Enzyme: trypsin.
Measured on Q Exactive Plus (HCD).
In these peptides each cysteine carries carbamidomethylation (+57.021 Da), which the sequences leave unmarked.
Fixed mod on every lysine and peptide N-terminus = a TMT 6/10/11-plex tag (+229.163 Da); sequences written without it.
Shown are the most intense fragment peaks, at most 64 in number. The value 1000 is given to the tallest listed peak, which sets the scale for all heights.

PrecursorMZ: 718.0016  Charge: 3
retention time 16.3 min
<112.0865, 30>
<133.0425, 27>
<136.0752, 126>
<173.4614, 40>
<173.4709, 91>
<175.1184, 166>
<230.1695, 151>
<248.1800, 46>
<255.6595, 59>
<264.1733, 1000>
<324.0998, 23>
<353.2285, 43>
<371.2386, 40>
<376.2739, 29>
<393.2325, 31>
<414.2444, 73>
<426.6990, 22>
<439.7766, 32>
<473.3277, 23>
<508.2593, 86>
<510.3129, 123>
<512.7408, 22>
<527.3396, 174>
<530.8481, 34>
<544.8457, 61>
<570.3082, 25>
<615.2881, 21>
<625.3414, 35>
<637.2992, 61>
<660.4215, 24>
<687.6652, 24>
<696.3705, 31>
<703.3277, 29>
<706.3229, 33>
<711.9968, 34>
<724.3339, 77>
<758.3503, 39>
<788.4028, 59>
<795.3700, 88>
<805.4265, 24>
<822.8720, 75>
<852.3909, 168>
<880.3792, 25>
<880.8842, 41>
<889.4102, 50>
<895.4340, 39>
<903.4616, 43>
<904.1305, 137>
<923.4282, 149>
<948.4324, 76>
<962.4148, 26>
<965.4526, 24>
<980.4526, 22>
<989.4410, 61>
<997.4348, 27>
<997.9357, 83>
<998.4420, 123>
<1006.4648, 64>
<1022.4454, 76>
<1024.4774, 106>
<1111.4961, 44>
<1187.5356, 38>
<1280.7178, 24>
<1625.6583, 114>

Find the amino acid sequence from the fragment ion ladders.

A precursor at m/z 718.0016 with charge 3+ means a neutral mass of 2150.983 Da.

Here is the y series, read from the C-terminus and starting from water plus a proton (19.018):
y1 175.1184: +156.1006 = R
y ion 527.3396: +352.2212 = unidentified residues
y ion 805.4265: +278.0869 = a gap that may be D + Y, or M + M(+15.99) (this step gives no order)
y ion 965.4526: +160.0261 = C(+57.02)
Last y ion to MH+: 1186.54 = unidentified residues

b series read N-terminus first; origin at a proton (1.007):
b1 393.2325: +392.2252 = Y with the terminal +229.16
b2 508.2593: +115.0268 = D
b3 637.2992: +129.0399 = E
b4 724.3339: +87.0347 = S
b5 795.3700: +71.0361 = A
b6 852.3909: +57.0209 = G
b7 923.4282: +71.0373 = A
b8 1024.4774: +101.0492 = T
b9 1187.5356: +163.0582 = Y
b ion 1625.6583: +438.1227 = unidentified residues

Putting the steps together: YDESAGATYC<278.0869><352.2212>R. This is not a full sequence.

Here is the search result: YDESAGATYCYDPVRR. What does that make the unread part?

278.0869 = YD (calculated 278.090)
352.2212 = PVR (calculated 352.222)
Calculated mass 2150.989 Da; observed 2150.983 Da.

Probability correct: 99%
Fragment assignments: 175.1184: y1, 527.3396: y4, 264.1733: y4(2+), 805.4265: y6, 965.4526: y7, 615.2881: y9(2+), 758.3503: y13(2+), 822.8720: y14(2+), 880.3792: y15(2+), 393.2325: b1, 508.2593: b2, 637.2992: b3, 724.3339: b4, 795.3700: b5, 852.3909: b6, 923.4282: b7, 1024.4774: b8, 1187.5356: b9, 1625.6583: b12, 989.4410: b15(2+), 510.3129: y4-NH3, 255.6595: y4-NH3(2+), 625.3414: y5-NH3, 788.4028: y6-NH3, 948.4324: y7-NH3, 1111.4961: y8-NH3, 706.3229: b4-H2O, 1006.4648: b8-H2O, 895.4340: a7, 711.9968: prec-H2O(3+), 324.0998: YC internal, 353.2285: PVR internal, 112.0865: imm. R-NH3, 133.0425: imm. C(cam), 136.0752: imm. Y, 230.1695: tag ion, 880.8842: y15(2+) 13C